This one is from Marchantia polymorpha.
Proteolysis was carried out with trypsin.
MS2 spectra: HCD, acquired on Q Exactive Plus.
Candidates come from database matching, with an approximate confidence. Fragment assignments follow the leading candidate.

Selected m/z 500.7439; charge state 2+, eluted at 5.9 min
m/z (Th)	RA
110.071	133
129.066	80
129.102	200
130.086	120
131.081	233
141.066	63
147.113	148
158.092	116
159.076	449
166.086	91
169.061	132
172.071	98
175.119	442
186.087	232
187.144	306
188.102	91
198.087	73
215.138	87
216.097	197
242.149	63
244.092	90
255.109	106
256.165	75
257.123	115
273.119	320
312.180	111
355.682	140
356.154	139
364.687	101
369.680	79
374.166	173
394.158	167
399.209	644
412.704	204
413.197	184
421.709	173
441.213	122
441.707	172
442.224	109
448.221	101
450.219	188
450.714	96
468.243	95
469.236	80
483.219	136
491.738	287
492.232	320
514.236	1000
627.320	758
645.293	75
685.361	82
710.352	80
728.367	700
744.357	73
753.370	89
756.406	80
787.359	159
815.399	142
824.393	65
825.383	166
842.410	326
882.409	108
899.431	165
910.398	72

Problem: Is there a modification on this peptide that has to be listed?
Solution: Negative.

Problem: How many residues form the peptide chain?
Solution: Its length is 9 residues.

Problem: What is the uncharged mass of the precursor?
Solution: 999.473 Da, from (m/z − 1.00728) × 2.

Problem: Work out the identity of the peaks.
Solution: 175.119 (y1 +R); 312.180 (y2 +H); 399.209 (y3 +S); 514.236 (y4 +D); 627.320 (y5 +L); 728.367 (y6 +T); 364.687 (y6++); 842.410 (y7 +N); 421.709 (y7++); 899.431 (y8 +G); 450.219 (y8++); 159.076 (b2 +TG); 273.119 (b3 +N); 374.166 (b4 +T); 158.092 (y1-NH3); 710.352 (y6-H2O); 355.682 (y6-H2O++); 824.393 (y7-H2O); 825.383 (y7-NH3); 412.704 (y7-H2O++); 413.197 (y7-NH3++); 882.409 (y8-NH3); 441.213 (y8-H2O++); 441.707 (y8-NH3++); 141.066 (b2-H2O); 255.109 (b3-H2O); 356.154 (b4-H2O); 469.236 (b5-H2O); 131.081 (a2); 491.738 (prec-H2O++); 492.232 (prec-NH3++); 172.071 (internal GN); 187.144 (internal TL-CO); 188.102 (internal NT-CO); 198.087 (internal NT-H2O); 215.138 (internal TL); 216.097 (internal NT); 110.071 (imm. H)

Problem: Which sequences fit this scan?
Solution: TGNTLDSHR (99%)

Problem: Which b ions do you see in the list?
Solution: b2, b3 and b4.

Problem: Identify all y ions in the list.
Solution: y1, y2, y3, y4, y5, y6, y7 and y8.

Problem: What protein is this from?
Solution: DSBA-like thioredoxin domain-containing protein (AXG93_3546s1110, A0A176WS30), residues 96 to 104.